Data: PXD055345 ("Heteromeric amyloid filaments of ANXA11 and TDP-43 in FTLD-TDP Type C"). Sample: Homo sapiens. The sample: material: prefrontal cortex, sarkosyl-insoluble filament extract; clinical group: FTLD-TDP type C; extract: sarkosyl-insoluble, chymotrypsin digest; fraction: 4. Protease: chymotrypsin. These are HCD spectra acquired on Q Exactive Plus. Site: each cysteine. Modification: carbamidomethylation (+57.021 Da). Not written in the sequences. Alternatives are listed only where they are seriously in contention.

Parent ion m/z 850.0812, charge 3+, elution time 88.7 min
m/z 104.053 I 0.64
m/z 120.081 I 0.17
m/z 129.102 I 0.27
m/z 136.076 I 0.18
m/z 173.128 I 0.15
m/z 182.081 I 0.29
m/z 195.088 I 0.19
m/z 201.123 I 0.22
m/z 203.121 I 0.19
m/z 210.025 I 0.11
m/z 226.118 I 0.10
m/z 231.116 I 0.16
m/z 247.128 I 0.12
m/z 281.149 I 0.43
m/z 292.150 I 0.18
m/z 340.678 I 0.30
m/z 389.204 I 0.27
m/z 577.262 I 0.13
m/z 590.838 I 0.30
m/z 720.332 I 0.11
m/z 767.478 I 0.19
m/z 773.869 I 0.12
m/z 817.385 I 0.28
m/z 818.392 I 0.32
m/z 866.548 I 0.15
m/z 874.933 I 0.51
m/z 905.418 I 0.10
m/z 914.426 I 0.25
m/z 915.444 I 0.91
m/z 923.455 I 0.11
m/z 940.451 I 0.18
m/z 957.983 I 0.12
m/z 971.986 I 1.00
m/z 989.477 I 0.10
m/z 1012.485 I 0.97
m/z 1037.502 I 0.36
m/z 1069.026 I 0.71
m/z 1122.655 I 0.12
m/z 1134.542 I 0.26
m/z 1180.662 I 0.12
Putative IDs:
* GHPPPPPPPPEYGPHADSPVLMVY (confidence 0.90)
Modified residues: none | Formula: C120H170N28O32S | Calculated monoisotopic mass: 2547.2257 Da | Precursor mass error: -1.5 ppm | Bonds covered: 10 of 23 | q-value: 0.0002 | Taxon: Homo sapiens | Measured neutral mass: 2547.222 Da | Order taken from the database: G1-H2, P9-A16, D17-S18, P19-V20
Identified fragments: 182.08 -> y1; 281.15 -> y2; 923.46 -> y8; 195.09 -> b2; 292.15 -> b6^2; 340.68 -> b7^2; 389.20 -> b8^2; 914.43 -> b18^2; 1012.49 -> b20^2; 1069.03 -> b21^2; 1134.54 -> b22^2; 905.42 -> b18-H2O^2; 203.12 -> int. MV-CO; 231.12 -> int. MV; 104.05 -> M immonium; 136.08 -> Y immonium